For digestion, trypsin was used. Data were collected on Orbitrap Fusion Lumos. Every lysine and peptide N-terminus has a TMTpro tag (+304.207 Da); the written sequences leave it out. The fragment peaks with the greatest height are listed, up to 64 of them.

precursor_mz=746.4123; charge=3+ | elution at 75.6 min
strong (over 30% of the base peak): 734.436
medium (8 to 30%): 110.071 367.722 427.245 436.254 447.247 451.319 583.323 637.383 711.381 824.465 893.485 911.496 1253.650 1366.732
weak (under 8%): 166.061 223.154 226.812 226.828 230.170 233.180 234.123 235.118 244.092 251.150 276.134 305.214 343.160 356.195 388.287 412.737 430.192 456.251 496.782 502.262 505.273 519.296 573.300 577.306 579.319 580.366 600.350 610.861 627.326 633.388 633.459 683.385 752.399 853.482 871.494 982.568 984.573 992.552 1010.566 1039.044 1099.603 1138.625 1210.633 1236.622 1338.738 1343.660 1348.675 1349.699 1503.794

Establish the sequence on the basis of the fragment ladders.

Precursor neutral mass is 2236.215 Da (m/z 746.4123, charge state 3+).

y series, C-terminal residue first, counted from water plus a proton (19.018):
y1 451.319: +432.301 = K(+304.21)
y2 580.366: +129.047 = E
y3 637.383: +57.017 = G
y4 734.436: +97.053 = P
y5 871.494: +137.058 = H
y6 984.573: +113.079 = L/I
y7 1099.603: +115.030 = D
From the final y ion to the full peptide (MH+): 1137.62 = a gap that this step does not resolve

From the N-terminus, the b series, with one proton (1.007) as its origin:
b1 436.254: +435.247 = M with the terminal +304.21
b2 583.323: +147.069 = F
b3 711.381: +128.058 = Q
b4 824.465: +113.084 = L/I
b5 911.496: +87.031 = S
b6 1010.566: +99.070 = V
b7 1138.625: +128.059 = Q
b8 1253.650: +115.025 = D
b9 1366.732: +113.082 = L/I
b10 1503.794: +137.062 = H

The matched sequence, MFQLSVQDIHPGEK, has a theoretical mass of 2236.217 Da. The masses do not tell L from I, so that choice is not read from the ladders.

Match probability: 0.99
Interpreted peaks: 110.071 = imm(H); 223.154 = IH-CO internal; 235.118 = HP internal; 244.092 = QD internal; 251.150 = IH internal; 276.134 = FQ internal; 305.214 = tag ion; 343.160 = VQD internal; 367.722 = y4(2+); 427.245 = y5-H2O(2+); 430.192 = SVQD internal; 436.254 = b1; 451.319 = y1; 580.366 = y2; 583.323 = b2; 637.383 = y3; 683.385 = a3; 711.381 = b3; 734.436 = y4; 752.399 = b10(2+); 824.465 = b4; 853.482 = y5-H2O; 871.494 = y5; 893.485 = b5-H2O; 911.496 = b5; 982.568 = a6; 984.573 = y6; 992.552 = b6-H2O; 1010.566 = b6; 1099.603 = y7; 1138.625 = b7; 1210.633 = y8-NH3; 1236.622 = b8-NH3; 1253.650 = b8; 1338.738 = a9; 1349.699 = b9-NH3; 1366.732 = b9; 1503.794 = b10